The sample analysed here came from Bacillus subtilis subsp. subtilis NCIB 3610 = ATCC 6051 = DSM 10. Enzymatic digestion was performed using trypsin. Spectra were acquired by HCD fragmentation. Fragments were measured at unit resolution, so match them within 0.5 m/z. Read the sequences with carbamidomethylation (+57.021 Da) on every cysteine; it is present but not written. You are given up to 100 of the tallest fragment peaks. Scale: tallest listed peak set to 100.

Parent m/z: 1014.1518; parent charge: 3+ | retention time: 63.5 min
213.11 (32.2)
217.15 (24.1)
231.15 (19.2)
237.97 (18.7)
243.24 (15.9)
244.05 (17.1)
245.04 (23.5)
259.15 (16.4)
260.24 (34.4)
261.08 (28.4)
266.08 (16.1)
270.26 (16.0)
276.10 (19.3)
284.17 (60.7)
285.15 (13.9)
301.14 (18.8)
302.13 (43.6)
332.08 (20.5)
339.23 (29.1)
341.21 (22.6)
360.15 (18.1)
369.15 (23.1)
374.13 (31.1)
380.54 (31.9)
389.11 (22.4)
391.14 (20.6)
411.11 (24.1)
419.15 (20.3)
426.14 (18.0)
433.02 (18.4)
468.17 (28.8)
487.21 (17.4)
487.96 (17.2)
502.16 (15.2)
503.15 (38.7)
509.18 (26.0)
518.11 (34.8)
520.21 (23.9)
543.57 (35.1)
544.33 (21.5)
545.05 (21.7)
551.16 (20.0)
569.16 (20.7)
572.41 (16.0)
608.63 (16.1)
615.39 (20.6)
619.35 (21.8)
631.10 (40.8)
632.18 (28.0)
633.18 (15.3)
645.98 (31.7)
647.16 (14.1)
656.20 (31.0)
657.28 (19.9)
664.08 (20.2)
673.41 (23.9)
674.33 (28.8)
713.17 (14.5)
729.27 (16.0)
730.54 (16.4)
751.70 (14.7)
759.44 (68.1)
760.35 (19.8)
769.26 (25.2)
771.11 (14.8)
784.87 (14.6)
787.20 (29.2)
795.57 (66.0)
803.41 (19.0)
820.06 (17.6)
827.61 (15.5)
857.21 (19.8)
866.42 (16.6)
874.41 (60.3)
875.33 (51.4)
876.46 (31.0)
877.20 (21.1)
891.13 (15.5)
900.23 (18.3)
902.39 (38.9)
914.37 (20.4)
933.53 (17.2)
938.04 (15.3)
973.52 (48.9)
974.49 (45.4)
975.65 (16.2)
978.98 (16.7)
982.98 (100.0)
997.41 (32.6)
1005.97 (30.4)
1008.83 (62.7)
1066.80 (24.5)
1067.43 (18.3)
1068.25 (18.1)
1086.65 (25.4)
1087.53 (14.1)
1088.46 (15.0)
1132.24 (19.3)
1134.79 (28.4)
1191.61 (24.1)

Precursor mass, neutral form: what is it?
Result 3039.434 Da; calc: (m/z − 1.00728) × 3.

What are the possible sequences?
#1 ETAMEAFEHQDYPFEELVDKLELTR | 99%

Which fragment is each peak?
276.10 -> y2, 302.13 -> b3, 389.11 -> y3, 518.11 -> y4, 759.44 -> y6, 760.35 -> y6 13C, 874.41 -> y7, 973.52 -> y8, 1086.65 -> y9, 1087.53 -> y9 13C

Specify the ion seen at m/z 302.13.
It is b3 at m/z 302.13: the first 3 residues (ETA), charge 1+.